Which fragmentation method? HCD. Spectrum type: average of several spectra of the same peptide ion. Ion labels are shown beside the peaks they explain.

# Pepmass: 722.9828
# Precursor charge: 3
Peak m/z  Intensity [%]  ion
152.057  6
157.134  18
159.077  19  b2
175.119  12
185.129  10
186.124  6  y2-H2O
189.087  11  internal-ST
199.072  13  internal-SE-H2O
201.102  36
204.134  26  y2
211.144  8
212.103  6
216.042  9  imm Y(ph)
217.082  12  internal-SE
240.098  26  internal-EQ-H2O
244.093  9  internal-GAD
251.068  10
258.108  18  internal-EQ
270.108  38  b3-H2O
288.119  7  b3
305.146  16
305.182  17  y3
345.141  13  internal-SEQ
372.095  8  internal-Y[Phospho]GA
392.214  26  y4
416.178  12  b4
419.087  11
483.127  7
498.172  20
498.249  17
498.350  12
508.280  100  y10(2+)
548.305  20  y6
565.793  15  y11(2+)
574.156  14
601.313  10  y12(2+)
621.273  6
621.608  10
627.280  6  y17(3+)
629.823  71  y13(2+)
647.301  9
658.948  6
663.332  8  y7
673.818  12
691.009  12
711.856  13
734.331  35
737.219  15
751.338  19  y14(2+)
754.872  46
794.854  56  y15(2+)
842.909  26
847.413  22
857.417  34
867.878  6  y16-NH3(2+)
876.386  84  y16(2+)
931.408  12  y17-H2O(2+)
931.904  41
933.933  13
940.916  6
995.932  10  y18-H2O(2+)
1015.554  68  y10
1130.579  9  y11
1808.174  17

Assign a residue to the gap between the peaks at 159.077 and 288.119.
Gap: 129.042 | Match: glutamate (E) | Residue mass: 129.043

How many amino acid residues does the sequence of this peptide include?
20 residues in total.

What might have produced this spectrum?
- ASEQYSY[Phospho]GADPVRDGVSTGK (confidence 0.95)